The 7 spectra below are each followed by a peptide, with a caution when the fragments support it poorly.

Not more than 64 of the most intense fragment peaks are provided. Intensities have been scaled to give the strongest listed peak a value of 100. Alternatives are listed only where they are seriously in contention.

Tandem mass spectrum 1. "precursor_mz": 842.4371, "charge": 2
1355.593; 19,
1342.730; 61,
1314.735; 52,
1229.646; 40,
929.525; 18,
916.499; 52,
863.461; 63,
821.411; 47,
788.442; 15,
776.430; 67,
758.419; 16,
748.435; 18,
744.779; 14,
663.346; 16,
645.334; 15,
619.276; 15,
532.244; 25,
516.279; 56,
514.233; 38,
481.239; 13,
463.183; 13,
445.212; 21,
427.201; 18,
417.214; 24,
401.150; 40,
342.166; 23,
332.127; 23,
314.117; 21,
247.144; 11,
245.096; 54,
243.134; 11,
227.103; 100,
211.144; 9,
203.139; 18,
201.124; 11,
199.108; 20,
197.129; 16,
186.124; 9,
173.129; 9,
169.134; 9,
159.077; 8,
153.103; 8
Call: SSKNVFLSPM(+15.99)SISSAL
Chance of being right: 90%
Assignments:
y2: 203.14
int. SPM(+15.99)-H2O: 314.12
int. SPM(+15.99): 332.13
b4: 417.21
int. LSPM(+15.99): 445.21
b5: 516.28
int. PM(+15.99)SIS: 532.24
int. PM(+15.99)SISS: 619.28
b6-H2O: 645.33
b6: 663.35
a7: 748.44
b7-H2O: 758.42
b7: 776.43
y8: 821.41
b8: 863.46

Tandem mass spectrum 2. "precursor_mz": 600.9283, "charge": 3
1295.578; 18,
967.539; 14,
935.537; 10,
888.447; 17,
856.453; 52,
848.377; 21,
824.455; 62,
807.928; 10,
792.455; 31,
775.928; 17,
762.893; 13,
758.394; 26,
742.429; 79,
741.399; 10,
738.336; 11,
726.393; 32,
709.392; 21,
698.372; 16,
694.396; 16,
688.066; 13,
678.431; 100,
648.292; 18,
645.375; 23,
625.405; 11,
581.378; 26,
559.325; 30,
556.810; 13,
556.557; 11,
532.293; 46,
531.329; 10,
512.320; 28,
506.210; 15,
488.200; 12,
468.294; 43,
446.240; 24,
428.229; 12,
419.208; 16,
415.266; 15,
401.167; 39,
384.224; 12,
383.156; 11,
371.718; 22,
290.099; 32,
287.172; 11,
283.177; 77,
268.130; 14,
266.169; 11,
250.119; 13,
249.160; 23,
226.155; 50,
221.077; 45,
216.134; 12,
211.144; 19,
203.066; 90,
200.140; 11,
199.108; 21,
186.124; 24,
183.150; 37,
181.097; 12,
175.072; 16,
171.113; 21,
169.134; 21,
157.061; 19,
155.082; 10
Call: unknown

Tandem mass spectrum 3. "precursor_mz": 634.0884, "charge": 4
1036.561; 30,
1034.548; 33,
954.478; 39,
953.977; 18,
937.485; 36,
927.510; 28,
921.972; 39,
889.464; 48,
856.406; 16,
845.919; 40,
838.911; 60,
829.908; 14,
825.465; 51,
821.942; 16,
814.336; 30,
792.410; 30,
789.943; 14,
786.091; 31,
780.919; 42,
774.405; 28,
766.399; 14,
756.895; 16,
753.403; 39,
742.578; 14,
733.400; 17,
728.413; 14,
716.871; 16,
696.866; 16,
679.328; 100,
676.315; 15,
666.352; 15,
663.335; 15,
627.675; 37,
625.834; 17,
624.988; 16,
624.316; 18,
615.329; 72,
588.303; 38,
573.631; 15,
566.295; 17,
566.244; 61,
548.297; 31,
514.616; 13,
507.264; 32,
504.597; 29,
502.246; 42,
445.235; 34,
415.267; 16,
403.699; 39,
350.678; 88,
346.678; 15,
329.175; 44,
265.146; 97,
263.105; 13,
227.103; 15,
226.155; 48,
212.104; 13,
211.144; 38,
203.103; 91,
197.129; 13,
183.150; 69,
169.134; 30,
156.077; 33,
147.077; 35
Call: not identified

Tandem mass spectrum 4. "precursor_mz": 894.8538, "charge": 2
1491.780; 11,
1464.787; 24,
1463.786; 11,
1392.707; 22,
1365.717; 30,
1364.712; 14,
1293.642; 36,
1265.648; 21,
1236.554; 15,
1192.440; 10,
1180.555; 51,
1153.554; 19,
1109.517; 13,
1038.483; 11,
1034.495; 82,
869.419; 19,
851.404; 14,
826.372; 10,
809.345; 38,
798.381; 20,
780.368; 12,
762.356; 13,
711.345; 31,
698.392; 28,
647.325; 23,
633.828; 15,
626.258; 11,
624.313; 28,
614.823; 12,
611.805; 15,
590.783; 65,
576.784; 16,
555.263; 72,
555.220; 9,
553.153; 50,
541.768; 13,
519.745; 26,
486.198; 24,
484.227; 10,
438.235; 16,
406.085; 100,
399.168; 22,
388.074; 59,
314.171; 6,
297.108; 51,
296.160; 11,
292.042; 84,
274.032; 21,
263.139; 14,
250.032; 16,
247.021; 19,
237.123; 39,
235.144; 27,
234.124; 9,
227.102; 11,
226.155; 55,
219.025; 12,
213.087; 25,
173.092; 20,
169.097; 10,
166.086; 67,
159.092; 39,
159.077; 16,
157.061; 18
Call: unknown

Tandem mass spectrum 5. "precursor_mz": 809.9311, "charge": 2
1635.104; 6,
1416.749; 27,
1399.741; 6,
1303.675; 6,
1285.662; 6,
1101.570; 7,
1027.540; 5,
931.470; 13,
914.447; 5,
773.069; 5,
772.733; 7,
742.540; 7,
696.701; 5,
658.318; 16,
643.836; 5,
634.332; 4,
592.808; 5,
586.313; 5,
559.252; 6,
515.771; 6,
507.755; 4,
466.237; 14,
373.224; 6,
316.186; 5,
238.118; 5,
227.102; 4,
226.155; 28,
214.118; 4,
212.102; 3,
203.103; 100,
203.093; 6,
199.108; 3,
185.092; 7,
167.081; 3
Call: FPKPPSYNVATTLPS
Chance of being right: 90%
Assignments:
y2-H2O: 185.09
y2: 203.10
int. NV: 214.12
int. PK: 226.16
y3: 316.19
b3: 373.22
b8++: 466.24
b9++: 515.77
int. PPSYN: 559.25
b11-H2O++: 592.81
int. PPSYNV: 658.32
b8-NH3: 914.45
b8: 931.47
b10: 1101.57
b12-H2O: 1285.66
b12: 1303.68
b13-NH3: 1399.74
b13: 1416.75

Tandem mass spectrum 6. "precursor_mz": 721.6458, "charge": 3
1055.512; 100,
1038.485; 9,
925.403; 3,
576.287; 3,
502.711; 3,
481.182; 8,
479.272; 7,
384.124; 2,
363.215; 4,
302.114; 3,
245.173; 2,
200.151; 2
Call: no confident match

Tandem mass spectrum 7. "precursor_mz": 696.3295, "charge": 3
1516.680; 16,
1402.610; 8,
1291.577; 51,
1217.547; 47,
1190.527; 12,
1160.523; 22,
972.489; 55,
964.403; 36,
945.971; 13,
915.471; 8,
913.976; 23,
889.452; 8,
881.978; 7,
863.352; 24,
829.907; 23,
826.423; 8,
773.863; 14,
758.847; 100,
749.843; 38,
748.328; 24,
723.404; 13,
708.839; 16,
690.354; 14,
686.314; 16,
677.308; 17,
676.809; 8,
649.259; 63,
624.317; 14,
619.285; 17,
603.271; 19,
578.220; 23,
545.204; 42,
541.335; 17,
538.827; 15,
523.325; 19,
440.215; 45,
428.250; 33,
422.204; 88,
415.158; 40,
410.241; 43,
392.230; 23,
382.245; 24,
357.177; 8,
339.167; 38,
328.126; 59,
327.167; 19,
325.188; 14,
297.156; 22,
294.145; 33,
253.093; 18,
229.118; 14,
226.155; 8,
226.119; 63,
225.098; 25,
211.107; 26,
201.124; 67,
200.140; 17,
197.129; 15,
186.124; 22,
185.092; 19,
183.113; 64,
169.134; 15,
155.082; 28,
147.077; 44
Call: no confident match

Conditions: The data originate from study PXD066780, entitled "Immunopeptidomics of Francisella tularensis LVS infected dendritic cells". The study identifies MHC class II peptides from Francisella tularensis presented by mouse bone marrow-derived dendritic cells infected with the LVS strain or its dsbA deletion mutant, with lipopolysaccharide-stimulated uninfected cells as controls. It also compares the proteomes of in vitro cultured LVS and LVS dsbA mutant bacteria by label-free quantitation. The peptides were analyzed without enzymatic digestion. Spectrometer: Q Exactive.